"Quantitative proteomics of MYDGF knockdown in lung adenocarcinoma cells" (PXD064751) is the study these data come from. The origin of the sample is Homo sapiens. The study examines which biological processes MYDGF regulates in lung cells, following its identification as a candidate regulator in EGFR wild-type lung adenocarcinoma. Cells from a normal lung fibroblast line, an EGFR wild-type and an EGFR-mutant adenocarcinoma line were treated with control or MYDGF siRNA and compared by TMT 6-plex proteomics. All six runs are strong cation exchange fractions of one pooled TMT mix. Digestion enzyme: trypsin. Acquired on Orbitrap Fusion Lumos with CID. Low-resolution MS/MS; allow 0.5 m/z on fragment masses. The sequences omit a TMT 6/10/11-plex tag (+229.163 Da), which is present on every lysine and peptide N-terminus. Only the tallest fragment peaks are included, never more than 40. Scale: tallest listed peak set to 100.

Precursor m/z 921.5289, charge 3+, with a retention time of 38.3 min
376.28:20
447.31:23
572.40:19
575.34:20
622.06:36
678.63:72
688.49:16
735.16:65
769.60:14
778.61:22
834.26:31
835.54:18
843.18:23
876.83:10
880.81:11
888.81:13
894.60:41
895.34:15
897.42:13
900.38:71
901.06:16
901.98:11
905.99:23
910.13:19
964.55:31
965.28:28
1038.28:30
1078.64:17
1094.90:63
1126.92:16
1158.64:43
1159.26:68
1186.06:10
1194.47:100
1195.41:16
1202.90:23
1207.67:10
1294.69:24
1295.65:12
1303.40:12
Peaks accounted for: {"y1 +K": 376.28, "y2 +A": 447.31, "y3 +Q": 575.34, "y4 +L": 688.49, "y5 +M[Oxidation]": 835.54, "y6 +E": 964.55, "y7 +N": 1078.64, "y8 +E": 1207.67, "y9 +S": 1294.69, "b6 2+": 572.40, "b7 2+ +V": 622.06, "b8 2+ +L": 678.63, "b9 2+ +L": 735.16, "b10 2+ +S": 778.61, "b11 2+ +E": 843.18, "b12 2+ +N": 900.38, "b14 2+ +EM[Oxidation]": 1038.28, "b15 2+ +L": 1094.90, "b16 2+ +Q": 1158.64, "b17 2+ +A": 1194.47, "b11-H2O 2+": 834.26, "b10-H2O 2+ or b3-NH3": 769.60, "y9 iso1": 1295.65}
Best candidate: KAQEVEVLLSENEM[Oxidation]LQAK
Certainty: 0.99
Formula: C112[13C]12H211N26[15N]3O38S | Precursor mass error: +5.2 ppm | Matched intensity: 69% | Backbone bonds with an ion: 12 of 17 | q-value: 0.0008 | Protein match: GRIP1-associated protein 1 (GRIPAP1, Q4V328) | Location: 64-81 | Species: Homo sapiens | Neutral mass: 2761.565 Da | Order taken from the database: K1-E6